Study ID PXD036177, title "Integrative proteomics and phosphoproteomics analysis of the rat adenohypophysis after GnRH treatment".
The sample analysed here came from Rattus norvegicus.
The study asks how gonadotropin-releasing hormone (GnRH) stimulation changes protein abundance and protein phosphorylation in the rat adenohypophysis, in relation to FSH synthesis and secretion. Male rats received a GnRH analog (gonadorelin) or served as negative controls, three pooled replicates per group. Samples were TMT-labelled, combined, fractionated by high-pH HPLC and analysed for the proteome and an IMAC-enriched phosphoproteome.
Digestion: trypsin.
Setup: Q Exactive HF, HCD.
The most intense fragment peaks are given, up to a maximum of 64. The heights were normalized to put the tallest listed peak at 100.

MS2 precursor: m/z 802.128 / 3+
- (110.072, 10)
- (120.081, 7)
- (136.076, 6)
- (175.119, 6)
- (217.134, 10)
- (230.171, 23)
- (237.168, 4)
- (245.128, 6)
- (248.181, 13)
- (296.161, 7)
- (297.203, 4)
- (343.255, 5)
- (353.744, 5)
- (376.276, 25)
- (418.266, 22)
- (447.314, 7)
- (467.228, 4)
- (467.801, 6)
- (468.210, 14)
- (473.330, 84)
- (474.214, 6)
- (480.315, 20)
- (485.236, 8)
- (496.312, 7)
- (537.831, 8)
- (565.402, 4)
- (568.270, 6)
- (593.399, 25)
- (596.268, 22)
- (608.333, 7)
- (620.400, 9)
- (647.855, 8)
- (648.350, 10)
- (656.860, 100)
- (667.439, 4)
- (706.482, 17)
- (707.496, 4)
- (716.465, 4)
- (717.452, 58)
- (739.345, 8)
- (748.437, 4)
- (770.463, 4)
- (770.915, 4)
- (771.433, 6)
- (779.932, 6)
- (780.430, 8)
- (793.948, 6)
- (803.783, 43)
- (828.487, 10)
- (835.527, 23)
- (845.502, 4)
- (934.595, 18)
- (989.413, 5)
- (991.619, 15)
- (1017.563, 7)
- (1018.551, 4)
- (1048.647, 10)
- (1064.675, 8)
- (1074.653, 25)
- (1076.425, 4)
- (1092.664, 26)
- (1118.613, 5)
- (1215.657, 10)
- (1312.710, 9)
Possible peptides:
1) [TMT6plex]-LHIIEVGTPPTGN[Deamidated]QPFPK[TMT6plex], 95%
Mods: a TMT 6/10/11-plex tag on the N-terminus, deamidation on N13 and a TMT 6/10/11-plex tag on K18
Formula: C106[13C]8H180N24[15N]2O30
Intensity explained: 80%
Cleavages seen: 16 of 17
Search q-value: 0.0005
Precursor neutral mass: 2403.362 Da
Assignments: 110.072 -> immonium H, 120.081 -> immonium F, 217.134 -> int. PF-CO, 230.171 -> cleaved tag, 237.168 -> y2++, 245.128 -> int. PF, 296.161 -> int. TPP, 297.203 -> b3++, 343.255 -> b1, 353.744 -> b4++, 376.276 -> y1, 418.266 -> b5++, 467.801 -> b6++, 468.210 -> int. PPTGN[Deamidated], 473.330 -> y2, 480.315 -> b2, 496.312 -> b7++, 537.831 -> b8-H2O++, 565.402 -> a3, 593.399 -> b3, 596.268 -> int. PPTGN[Deamidated]Q, 608.333 -> y9++, 620.400 -> y3, 647.855 -> y10-H2O++, 648.350 -> y10-NH3++, 656.860 -> y10++, 706.482 -> b4, 717.452 -> y4, 771.433 -> b13-H2O++, 780.430 -> b13++, 828.487 -> y5-NH3, 835.527 -> b5, 934.595 -> b6, 991.619 -> b7, 1017.563 -> y7, 1064.675 -> a8, 1074.653 -> b8-H2O, 1092.664 -> b8, 1118.613 -> y8, 1215.657 -> y9, 1312.710 -> y10